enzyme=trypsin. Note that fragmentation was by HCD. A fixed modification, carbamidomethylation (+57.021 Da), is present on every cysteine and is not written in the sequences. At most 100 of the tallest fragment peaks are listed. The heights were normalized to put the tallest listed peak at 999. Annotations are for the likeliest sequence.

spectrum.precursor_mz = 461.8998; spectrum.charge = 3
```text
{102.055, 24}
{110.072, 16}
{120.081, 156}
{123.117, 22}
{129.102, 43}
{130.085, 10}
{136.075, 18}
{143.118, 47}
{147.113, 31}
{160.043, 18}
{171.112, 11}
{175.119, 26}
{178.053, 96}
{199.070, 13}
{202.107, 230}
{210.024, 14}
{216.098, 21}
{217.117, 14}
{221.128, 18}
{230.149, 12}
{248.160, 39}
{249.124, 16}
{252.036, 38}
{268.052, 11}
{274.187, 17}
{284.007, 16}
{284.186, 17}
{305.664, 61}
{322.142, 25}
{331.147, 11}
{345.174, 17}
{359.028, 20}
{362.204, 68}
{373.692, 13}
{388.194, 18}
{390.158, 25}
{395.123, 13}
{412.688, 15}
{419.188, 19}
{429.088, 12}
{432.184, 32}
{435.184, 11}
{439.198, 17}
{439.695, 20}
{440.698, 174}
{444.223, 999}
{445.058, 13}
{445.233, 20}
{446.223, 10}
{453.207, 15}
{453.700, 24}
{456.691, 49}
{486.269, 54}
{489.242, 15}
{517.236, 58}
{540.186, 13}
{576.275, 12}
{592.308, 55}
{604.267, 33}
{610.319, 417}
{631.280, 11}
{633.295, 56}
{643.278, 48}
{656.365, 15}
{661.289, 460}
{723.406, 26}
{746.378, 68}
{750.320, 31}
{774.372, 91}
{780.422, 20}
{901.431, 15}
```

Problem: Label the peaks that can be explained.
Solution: E immonium 102.055 | F immonium 120.081 | y1-H2O+ 129.102 | y1-NH3+ 130.085 | internal GI-CO 143.118 | y1+ 147.113 | internal GI 171.112 | internal TN 216.098 | internal FT-CO 221.128 | y2-H2O+ 230.149 | y2+ 248.160 | internal FT 249.124 | y5++ 305.664 | b7-H2O++ 322.142 | b7++ 331.147 | y3-NH3+ 345.174 | y3+ 362.204 | b4+ 388.194 | y4-NH3+ 446.223 | a5+ 489.242 | b5+ 517.236 | a6+ 576.275 | y5-H2O+ 592.308 | b6+ 604.267 | y5+ 610.319 | a7+ 633.295 | b7-H2O+ 643.278 | b7+ 661.289 | y6+ 723.406 | a8+ 746.378 | b8+ 774.372 | y7+ 780.422

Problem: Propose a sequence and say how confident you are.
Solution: SRGSESGIFTNTK
Confidence in the match: firm